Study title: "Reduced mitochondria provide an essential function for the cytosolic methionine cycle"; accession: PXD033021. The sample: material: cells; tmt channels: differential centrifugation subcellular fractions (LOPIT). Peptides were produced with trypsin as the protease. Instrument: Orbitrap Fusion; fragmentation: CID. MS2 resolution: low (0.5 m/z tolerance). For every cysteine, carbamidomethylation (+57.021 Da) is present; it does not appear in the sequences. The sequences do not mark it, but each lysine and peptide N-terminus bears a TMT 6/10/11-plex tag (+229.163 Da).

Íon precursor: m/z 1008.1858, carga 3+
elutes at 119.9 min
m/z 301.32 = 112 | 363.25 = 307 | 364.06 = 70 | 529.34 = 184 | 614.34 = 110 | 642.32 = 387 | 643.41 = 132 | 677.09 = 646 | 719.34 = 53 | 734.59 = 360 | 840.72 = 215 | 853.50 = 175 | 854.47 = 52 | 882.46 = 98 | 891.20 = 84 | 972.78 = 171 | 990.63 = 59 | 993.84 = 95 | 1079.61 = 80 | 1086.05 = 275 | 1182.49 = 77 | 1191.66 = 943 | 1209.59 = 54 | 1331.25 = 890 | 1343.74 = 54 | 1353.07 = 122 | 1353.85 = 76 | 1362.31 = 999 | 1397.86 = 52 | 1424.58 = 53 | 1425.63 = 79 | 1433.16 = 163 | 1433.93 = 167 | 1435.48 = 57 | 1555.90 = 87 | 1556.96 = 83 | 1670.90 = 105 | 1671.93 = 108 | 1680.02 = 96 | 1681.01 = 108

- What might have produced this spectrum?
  {"APMIPNPEYTPDDKLYLQDGMR": "99%"}

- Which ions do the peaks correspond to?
  y3 (363.25) | y6 (719.34) | y7 (882.46) | y9++ (677.09) | y10++ (734.59) | y12 (1680.02) | y12++ (840.72) | y13++ (891.20) | y14++ (972.78) | b1 (301.32) | b3 (529.34) | b4 (642.32) | b6 (853.50) | b8 (1079.61) | b10 (1343.74) | b12 (1555.90) | b13 (1670.90) | b17++ (1209.59) | y3 isotope (364.06) | b4 isotope (643.41) | b6 isotope (854.47) | b12 isotope (1556.96) | b13 isotope (1671.93) | y12 isotope (1681.01)

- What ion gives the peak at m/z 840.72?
  m/z 840.72 = y12++; the last 12 residues (PDDKLYLQDGMR), charge 2+.

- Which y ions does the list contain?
  y3, y6, y7, y9, y10, y12, y13 and y14.

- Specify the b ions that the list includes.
  b1, b3, b4, b6, b8, b10, b12, b13 and b17.

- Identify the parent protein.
  Calnexin 1 (PAPYR_8154, A0ABQ8UFE8), residues 330 to 351.